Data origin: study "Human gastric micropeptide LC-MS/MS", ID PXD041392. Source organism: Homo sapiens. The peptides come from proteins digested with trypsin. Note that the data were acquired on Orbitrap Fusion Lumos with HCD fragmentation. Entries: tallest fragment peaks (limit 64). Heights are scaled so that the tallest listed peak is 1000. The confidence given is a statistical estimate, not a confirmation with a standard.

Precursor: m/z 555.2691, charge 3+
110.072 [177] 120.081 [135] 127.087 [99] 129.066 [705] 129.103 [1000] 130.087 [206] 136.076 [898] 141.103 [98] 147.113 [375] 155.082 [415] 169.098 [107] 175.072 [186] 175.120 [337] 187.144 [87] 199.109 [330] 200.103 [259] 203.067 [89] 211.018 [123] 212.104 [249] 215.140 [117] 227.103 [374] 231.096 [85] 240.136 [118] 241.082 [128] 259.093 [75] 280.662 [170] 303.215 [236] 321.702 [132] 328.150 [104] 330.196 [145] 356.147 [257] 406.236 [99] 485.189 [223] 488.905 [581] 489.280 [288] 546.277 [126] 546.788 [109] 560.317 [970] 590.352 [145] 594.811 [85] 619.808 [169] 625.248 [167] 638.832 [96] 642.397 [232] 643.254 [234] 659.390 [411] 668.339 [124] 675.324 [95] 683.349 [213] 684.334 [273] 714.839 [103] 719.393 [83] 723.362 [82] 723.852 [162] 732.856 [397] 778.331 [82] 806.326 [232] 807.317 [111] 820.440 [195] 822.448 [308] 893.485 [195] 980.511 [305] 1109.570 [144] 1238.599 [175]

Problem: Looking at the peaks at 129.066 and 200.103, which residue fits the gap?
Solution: The observed gap, 71.037, agrees with the residue mass of alanine (A), 71.037.

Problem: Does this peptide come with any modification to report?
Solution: No, there is none to report.

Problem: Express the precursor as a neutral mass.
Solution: It comes to 1662.785 Da, via (m/z − 1.00728) × 3.

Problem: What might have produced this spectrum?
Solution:
* GAAPEEESAYVAGEKR [high]

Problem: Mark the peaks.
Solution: 175.120: y1 | 303.215: y2 | 489.280: y4 | 560.317: y5 | 280.662: y5++ | 659.390: y6 | 330.196: y6++ | 822.448: y7 | 893.485: y8 | 980.511: y9 | 1109.570: y10 | 1238.599: y11 | 619.808: y11++ | 684.334: y12++ | 732.856: y13++ | 488.905: y13+++ | 129.066: b2 | 200.103: b3 | 546.277: y10-H2O++ | 675.324: y12-H2O++ | 723.852: y13-H2O++ | 141.103: internal AP-CO | 169.098: internal AP | 199.109: internal PE-CO | 227.103: internal PE | 231.096: internal EE-CO | 240.136: internal AAP | 241.082: internal EE-H2O | 259.093: internal EE | 356.147: internal PEE | 485.189: internal PEEE | 136.076: imm(Y)